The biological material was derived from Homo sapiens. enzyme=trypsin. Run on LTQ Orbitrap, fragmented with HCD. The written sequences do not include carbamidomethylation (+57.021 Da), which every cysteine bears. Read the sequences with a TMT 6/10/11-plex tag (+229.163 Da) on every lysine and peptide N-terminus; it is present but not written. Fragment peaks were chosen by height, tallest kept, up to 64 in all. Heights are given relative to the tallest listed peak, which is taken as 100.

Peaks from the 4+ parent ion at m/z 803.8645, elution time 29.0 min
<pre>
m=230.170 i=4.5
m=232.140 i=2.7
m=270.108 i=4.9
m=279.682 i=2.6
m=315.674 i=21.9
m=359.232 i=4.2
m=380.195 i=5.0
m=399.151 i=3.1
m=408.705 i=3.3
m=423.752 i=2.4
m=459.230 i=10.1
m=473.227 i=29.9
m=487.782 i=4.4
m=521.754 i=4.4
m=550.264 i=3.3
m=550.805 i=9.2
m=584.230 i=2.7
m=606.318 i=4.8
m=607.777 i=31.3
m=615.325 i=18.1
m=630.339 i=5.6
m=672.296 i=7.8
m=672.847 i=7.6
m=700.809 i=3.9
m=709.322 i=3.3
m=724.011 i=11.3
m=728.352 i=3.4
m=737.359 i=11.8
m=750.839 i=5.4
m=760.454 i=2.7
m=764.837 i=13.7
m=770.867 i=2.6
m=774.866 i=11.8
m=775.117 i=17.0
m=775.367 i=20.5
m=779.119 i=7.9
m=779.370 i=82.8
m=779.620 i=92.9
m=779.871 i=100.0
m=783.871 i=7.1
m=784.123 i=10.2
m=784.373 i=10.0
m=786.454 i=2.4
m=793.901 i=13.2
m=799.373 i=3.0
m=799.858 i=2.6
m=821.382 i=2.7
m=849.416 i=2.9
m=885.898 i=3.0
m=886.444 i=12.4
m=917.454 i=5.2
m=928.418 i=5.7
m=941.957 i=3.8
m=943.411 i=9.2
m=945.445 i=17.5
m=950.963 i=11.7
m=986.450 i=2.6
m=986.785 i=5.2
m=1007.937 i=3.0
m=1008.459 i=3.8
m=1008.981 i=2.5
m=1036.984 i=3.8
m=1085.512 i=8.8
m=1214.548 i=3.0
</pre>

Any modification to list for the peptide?
Yes; phosphorylation on S18.

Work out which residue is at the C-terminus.
Arginine, i.e. R.

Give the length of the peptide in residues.
The peptide has 24 residues.

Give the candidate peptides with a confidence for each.
REDEGEPGDEGQLEDEGS[+79.9663]QEKQGR (very strong, 99%)

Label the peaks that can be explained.
230.17 intact tag | 232.14 y2 | 270.11 PGD internal | 315.67 b3^2 | 359.23 y4^2 | 380.20 b4^2 | 399.15 EPGD internal | 408.71 b5^2 | 423.75 y5^2 | 473.23 b6^2 | 487.78 y6^2 | 521.75 b7^2 | 550.26 b8^2 | 550.81 y8-H3PO4^2 | 584.23 PGDEGQ internal | 607.78 b9^2 | 615.33 y9-H3PO4^2 | 630.34 b3 | 672.30 b10^2 | 700.81 b11^2 | 737.36 y11-H3PO4^2 | 764.84 b12^2 | 779.37 parent-H3PO4^4 | 779.62 parent-H3PO4^4 isotope | 779.87 parent-H3PO4^4 2nd isotope | 793.90 y12-H3PO4^2 | 821.38 b13^2 | 885.90 b14^2 | 886.44 y14-H3PO4^2 | 917.45 a6 | 928.42 b6-NH3 | 943.41 b15^2 | 945.45 b6 | 950.96 y15-H3PO4^2 | 1007.94 b16^2 | 1036.98 y17-H3PO4^2 | 1085.51 y18-H3PO4^2 | 1214.55 b9